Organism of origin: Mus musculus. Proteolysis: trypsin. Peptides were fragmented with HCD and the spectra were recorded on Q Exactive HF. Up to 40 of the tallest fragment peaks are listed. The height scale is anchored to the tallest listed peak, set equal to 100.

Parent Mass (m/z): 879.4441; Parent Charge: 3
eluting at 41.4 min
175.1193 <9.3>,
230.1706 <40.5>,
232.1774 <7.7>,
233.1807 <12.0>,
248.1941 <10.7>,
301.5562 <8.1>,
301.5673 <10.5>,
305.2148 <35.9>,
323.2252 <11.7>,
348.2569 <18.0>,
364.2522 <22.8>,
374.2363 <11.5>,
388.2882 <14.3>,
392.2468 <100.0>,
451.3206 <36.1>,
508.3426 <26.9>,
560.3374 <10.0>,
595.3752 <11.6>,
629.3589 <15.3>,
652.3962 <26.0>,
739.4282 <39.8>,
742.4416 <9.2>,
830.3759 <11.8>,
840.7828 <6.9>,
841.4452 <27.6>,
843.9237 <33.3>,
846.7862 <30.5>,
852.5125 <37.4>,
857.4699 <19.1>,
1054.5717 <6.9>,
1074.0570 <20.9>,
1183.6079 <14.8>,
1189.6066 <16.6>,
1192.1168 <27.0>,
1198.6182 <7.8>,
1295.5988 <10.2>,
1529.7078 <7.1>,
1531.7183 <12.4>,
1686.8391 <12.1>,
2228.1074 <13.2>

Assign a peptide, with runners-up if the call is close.
  [+304.2071]-SPAS[+79.9663]IDRQNTQSDISGSGK[+304.2071] | 0.99

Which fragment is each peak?
- 451.3206: y1
- 508.3426: y2
- 595.3752: y3
- 652.3962: y4
- 739.4282: y5
- 852.5125: y6
- 1054.5717: y8
- 841.4452: y13++
- 392.2468: b1
- 560.3374: b3
- 1074.0570: y18-H3PO4++
- 629.3589: b4-H3PO4
- 742.4416: b5-H3PO4
- 857.4699: b6-H3PO4
- 1686.8391: b13-H3PO4
- 843.9237: b13-H3PO4++
- 364.2522: a1
- 846.7862: precursor-H3PO4+++
- 305.2148: whole tag